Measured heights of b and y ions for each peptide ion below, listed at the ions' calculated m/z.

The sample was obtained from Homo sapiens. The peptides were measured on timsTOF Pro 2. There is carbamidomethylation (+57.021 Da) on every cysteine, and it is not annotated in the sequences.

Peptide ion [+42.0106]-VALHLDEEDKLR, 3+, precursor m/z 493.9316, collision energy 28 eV
330.687 [38] (y5^2+)
416.298 [57] (y3)
509.264 [25] (y8^2+)
531.325 [24] (y4)
577.794 [100] (y9^2+)
634.336 [35] (y10^2+)
669.854 [28] (y11^2+)
789.410 [34] (y6)
904.437 [51] (y7)
1017.521 [16] (y8)

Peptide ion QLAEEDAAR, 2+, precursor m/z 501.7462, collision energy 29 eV
313.187 [46] (b3)
317.193 [47] (y3)
432.220 [99] (y4)
561.263 [100] (y5)
690.305 [78] (y6)
761.342 [97] (y7)
874.427 [50] (y8)

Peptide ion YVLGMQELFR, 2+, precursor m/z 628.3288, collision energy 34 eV
263.139 [25] (b2)
322.187 [23] (y2)
435.271 [41] (y3)
564.314 [64] (y4)
692.373 [53] (y5)
821.386 [22] (b7)
823.413 [24] (y6)
880.435 [66] (y7)
993.519 [100] (y8)
1092.587 [23] (y9)